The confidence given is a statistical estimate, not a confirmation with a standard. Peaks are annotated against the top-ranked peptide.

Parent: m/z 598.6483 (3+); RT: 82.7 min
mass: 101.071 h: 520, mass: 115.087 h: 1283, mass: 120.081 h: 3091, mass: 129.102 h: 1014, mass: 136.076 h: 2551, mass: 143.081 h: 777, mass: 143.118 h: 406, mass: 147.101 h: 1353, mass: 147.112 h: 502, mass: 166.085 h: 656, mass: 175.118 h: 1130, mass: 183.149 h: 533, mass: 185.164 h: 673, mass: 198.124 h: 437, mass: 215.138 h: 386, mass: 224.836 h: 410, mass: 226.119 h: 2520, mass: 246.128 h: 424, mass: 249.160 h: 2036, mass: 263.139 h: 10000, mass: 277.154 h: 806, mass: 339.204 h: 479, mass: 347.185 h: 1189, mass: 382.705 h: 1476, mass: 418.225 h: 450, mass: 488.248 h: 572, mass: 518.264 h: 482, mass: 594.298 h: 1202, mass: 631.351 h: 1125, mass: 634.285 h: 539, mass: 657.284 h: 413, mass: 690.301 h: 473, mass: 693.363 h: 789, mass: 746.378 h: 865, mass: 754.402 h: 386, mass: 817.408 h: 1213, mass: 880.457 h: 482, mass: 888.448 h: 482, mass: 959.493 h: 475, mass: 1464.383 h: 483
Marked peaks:
382.705  b(9)^2
817.408  y(8)
594.298  b(7)
347.185  b(8)^2
175.118  y(1)
631.351  y(6)
746.378  y(7)
693.363  b(8)
888.448  y(9)
518.264  y(5)
959.493  y(10)
418.225  b(10)^2
Possible sequences:
  AHATAAAVAAAAADINASAR (99%)
PTMs: none; Formula: C74H124N26O26; Theoretical neutral mass: 1792.9180 Da; Mass error: +2.8 ppm; Explained intensity: 24%; Cleavages seen: 10 of 19; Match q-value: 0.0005; Stretches of unproven order: A1-A7, N16-A19

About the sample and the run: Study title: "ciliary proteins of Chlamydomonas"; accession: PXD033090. Source organism: Chlamydomonas reinhardtii. The sample: strain: 21gr (CC-1690, mt+); genotype: wild type; material: cilia. Proteolytic enzyme: trypsin. Peptides were fragmented with HCD and the spectra were recorded on Q Exactive HF.